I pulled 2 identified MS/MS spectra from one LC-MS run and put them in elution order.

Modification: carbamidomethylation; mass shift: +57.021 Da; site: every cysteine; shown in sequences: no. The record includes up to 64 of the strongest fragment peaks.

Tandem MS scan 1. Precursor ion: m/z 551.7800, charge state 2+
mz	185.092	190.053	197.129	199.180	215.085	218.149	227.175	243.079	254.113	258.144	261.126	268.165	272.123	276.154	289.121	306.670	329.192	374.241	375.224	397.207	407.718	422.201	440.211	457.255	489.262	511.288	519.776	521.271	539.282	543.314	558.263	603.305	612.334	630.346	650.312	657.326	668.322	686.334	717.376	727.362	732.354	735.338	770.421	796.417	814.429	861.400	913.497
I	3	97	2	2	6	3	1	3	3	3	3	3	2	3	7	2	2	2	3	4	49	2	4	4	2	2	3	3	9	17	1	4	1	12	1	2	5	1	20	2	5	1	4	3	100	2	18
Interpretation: [Acetyl]-M[Oxidation]VPSSPAVEK
Probability correct: 0.99
Mods: acetylation on the N-terminus and oxidation on M1; Chemical formula: C47H79N11O17S; Error: +7.1 ppm
Fragment ions:
814.429 y8
190.053 b1
407.718 y8++
717.376 y7
913.497 y9
543.314 y5
630.346 y6
539.282 int(PSSPAV)
289.121 b2
457.255 y9++
397.207 int(PAVE)
440.211 int(PSSPA)
796.417 y8-H2O
268.165 int(PAV)
254.113 int(PSS-H2O)
519.776 precursor-CH4SO++
185.092 int(PS)
261.126 a2
258.144 y2-H2O
375.224 y3
276.154 y2
272.123 int(PSS)
197.129 int(VP)
306.670 y6-H2O++
612.334 y6-H2O

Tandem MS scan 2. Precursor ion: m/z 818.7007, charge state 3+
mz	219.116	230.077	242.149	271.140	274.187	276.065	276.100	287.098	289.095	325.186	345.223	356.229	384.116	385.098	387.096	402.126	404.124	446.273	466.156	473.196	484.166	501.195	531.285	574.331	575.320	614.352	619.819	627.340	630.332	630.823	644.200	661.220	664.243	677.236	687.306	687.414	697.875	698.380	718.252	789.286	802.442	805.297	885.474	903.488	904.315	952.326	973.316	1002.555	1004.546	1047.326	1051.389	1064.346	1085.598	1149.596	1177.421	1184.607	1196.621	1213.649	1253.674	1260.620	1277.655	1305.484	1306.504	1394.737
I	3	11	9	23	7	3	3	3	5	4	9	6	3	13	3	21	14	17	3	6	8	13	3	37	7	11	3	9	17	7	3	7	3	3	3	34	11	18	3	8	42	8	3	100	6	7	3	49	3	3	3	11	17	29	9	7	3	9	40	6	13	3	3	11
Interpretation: DNGDVCQDCIQM[Oxidation]VTDIQTAVR
Probability correct: 0.99
Mods: oxidation on M12; Chemical formula: C96H160N30O39S3; Error: +7.4 ppm
Fragment ions:
903.488 y8
1002.555 y9
802.442 y7
574.331 y5
687.414 y6
1149.596 y10
402.126 b4
630.332 y11-H2O++
446.273 y4
1085.598 y10-CH4SO
404.124 int(CQD)
1277.655 y11
385.098 b4-NH3
501.195 b5
1064.346 b9
230.077 b2
242.149 int(IQ)
1213.649 y11-CH4SO
345.223 y3
1177.421 b10
484.166 b5-NH3
789.286 b7
630.823 y11-NH3++
274.187 y2
661.220 b6
904.315 b8
1260.620 y11-NH3
473.196 a5
289.095 int(CQ)
644.200 b6-NH3
1047.326 b9-NH3
384.116 b4-H2O
287.098 b3
276.065 int(DC)
885.474 y8-H2O
1305.484 b11
276.100 int(QM[Oxidation])

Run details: Taxon: Homo sapiens. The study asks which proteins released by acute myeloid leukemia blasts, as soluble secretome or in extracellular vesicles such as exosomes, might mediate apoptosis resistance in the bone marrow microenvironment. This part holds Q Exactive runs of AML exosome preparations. Sample details: material: exosomes (extracellular vesicles) from AML blasts; clinical group: acute myeloid leukemia; method: LC-MS/MS, Q Exactive. Digestion enzyme: trypsin. The fragmentation method was HCD.